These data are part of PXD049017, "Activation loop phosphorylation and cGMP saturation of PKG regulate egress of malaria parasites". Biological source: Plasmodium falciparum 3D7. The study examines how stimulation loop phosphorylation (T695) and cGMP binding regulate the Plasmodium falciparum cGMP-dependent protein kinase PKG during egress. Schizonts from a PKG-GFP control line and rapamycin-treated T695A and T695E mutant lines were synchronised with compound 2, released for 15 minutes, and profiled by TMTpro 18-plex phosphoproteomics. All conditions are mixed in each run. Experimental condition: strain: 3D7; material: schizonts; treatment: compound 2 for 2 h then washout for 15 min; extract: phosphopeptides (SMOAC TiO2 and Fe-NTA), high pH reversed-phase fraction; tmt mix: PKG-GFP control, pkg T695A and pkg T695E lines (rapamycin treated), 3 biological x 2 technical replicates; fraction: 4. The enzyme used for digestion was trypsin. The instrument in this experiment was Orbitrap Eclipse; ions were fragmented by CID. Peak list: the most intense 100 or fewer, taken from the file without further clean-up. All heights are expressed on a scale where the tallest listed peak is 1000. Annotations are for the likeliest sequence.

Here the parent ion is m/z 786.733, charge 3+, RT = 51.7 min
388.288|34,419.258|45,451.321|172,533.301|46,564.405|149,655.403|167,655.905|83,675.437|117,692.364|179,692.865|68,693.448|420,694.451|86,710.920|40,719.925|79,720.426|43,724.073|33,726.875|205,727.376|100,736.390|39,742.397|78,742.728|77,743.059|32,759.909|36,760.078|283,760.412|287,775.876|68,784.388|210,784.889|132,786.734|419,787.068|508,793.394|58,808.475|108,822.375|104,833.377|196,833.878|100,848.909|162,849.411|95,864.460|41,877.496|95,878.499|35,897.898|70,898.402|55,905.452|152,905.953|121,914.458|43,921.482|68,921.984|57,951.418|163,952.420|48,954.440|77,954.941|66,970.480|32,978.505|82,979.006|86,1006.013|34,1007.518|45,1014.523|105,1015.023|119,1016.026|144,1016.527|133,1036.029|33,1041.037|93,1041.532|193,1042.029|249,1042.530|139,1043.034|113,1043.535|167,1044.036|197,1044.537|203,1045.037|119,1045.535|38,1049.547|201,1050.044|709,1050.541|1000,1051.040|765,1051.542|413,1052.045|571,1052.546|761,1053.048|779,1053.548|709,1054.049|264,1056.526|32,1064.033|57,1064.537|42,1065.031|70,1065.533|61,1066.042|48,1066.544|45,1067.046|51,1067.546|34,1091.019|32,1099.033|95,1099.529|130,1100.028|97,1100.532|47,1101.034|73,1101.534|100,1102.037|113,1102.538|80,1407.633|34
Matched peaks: [(419.258, "b1"), (451.321, "y1"), (533.301, "b2"), (564.405, "y2"), (655.403, "y6-H3PO4++"), (655.905, "y6-H3PO4++ M+1"), (675.437, "y3-H2O"), (692.364, "b6++"), (692.865, "b6++ M+1"), (693.448, "y3"), (694.451, "y3 M+1"), (719.925, "y7-H3PO4++"), (720.426, "y7-H3PO4++ M+1"), (726.875, "b7-H3PO4++"), (727.376, "b7-H3PO4++ M+1"), (759.909, "y7-H2O++"), (784.388, "b8-H3PO4++"), (784.889, "b8-H3PO4++ M+1"), (786.734, "precursor+++"), (787.068, "precursor+++ M+1"), (808.475, "y4"), (822.375, "b4"), (833.377, "b8++"), (833.878, "b8++ M+1"), (848.909, "b9-H3PO4++"), (849.411, "b9-H3PO4++ M+1"), (864.460, "y9-H3PO4++"), (877.496, "y5-H3PO4"), (878.499, "y5-H3PO4 M+1"), (897.898, "b9++"), (898.402, "b9++ M+1"), (905.452, "b10-H3PO4++"), (905.953, "b10-H3PO4++ M+1"), (921.482, "y10-H3PO4++"), (921.984, "y10-H3PO4++ M+1"), (951.418, "b5"), (952.420, "b5 M+1"), (954.440, "b10++"), (954.941, "b10++ M+1"), (970.480, "y10++")]
What it could be:
- (+304.21)-NNC(+57.02)EEK(+304.21)S(+79.97)DELK(+304.21) (99%)
Calculated mass: 2357.1756 Da | Explained intensity: 32% | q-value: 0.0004 | Source protein: Uncharacterized protein (PF3D7_1028600, Q8IJB8) | Measured neutral mass: 2357.177 Da